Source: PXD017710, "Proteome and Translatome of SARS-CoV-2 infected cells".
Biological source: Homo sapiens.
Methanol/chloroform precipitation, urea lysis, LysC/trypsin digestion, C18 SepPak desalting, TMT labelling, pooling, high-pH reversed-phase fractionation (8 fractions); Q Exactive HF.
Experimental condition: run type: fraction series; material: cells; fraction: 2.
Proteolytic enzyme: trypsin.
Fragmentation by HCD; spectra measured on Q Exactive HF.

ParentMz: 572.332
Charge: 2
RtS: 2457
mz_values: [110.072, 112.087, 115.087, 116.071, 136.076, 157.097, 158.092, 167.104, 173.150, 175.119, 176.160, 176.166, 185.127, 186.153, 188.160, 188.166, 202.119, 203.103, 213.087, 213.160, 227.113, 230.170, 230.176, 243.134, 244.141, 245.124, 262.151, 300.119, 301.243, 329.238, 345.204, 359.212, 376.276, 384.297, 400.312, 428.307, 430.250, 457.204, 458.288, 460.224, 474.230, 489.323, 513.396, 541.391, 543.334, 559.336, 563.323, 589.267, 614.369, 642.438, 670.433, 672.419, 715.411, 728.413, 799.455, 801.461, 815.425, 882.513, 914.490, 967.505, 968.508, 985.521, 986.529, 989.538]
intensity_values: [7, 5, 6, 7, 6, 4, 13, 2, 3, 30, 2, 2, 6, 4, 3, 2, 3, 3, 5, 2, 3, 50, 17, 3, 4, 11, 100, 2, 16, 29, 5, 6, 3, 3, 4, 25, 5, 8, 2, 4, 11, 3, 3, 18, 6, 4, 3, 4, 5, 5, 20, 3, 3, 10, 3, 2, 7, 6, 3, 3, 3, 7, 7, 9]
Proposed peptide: (+229.16)-VVLEPDSR - 99%
PTMs: a TMT 6/10/11-plex tag on the N-terminus
Elemental formula: C47[13C]4H87N12[15N]O16
Share of listed intensity explained: 68%
Bonds covered: 6 of 7
Measured neutral mass: 1142.649 Da
Order not shown by the fragments: P5-D6
Ions assigned:
- immonium R-NH3, 112.087
- y1-NH3, 158.092
- y1, 175.119
- internal PD, 213.087
- internal VL, 213.160
- tag ion, 230.170
- internal LE, 243.134
- y2-H2O, 244.141
- y2-NH3, 245.124
- y2, 262.151
- internal PDS, 300.119
- a1, 301.243
- b1, 329.238
- a2, 400.312
- b2, 428.307
- y4-NH3, 457.204
- y4, 474.230
- a3, 513.396
- b3, 541.391
- parent-H2O²⁺, 563.323
- a4, 642.438
- b4, 670.433
- y7, 815.425
- b6, 882.513